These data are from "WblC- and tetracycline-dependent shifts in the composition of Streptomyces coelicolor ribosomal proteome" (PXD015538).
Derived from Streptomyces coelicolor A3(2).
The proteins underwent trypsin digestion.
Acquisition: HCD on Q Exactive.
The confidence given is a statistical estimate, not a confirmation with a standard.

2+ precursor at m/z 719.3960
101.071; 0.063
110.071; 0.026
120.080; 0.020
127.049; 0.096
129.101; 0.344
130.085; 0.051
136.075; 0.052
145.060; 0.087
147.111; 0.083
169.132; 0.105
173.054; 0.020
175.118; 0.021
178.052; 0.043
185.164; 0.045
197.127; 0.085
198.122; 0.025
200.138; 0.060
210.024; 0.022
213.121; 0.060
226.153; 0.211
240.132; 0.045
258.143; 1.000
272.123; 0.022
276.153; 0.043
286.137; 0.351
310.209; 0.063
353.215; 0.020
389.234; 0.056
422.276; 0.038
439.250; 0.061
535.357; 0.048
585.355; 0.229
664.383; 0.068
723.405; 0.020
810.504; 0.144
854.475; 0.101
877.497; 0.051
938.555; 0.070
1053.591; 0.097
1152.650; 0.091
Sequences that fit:
  (cam)-DLVDGAPKPVLEK, 80%
  D(cam)LVDGAPKPVLEK, 5%
The site of the modification is ambiguous.
Source protein: Large ribosomal subunit protein bL12 (rplL, P41102)
Residues: 92-104
Species: Streptomyces coelicolor
Measured neutral mass: 1436.777 Da
Marked peaks for the first candidate: 129.101 is y_1-H2O, 130.085 is y_1-NH3, 145.060 is a_1, 147.111 is y_1, 169.132 is int PV-CO, 173.054 is b_1, 197.127 is int PV, 226.153 is int PK, 258.143 is a_2, 272.123 is int VDG, 276.153 is y_2, 286.137 is b_2, 310.209 is int PVL, 389.234 is y_3, 439.250 is int PVLE, 535.357 is int PKPVL, 585.355 is y_5, 810.504 is y_7, 938.555 is y_9, 1053.591 is y_10, 1152.650 is y_11